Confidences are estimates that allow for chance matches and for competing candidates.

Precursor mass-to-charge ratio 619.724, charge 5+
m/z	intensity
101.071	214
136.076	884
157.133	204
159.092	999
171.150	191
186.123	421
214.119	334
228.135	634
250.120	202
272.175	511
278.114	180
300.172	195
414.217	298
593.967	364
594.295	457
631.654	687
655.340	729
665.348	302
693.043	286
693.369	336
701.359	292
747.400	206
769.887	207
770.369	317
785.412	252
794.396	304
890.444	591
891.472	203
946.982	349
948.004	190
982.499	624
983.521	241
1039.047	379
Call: GAVWLNVNYLALGALHHYGHLEGPHQAR selected as M+1 (prob. 85%)
Molecular formula: C142H209N43O36
Calculated monoisotopic mass: 3092.5845 Da
Intensity explained: 79%
From protein: Mannosyl-oligosaccharide glucosidase (MOGS, Q13724)
Residues: 752-779
Neutral mass: 3093.584 Da (M+1 peak)
Order taken from the database: G1-V3, L5-V7, G13-L21, G23-R28
Peak assignments:
- immonium W, 159.092
- immonium Y, 136.076
- y18³⁺, 655.340
- y17³⁺, 631.654
- b3, 228.135
- y18²⁺, 982.499
- y16²⁺, 890.444
- internal WL-CO, 272.175
- internal NV-CO, 186.123
- y19²⁺, 1039.047
- y16³⁺, 593.967
- y17²⁺, 946.982
- internal NV, 214.119
- y7, 794.396
- y6, 665.348
- b4, 414.217
- y19³⁺, 693.043
- y21³⁺, 785.412
- a2, 101.071
- y20³⁺, 747.400
- internal NY-CO, 250.120
- internal WL, 300.172
- internal NY, 278.114

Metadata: Organism(s): Homo sapiens. Digest: trypsin. These are HCD spectra.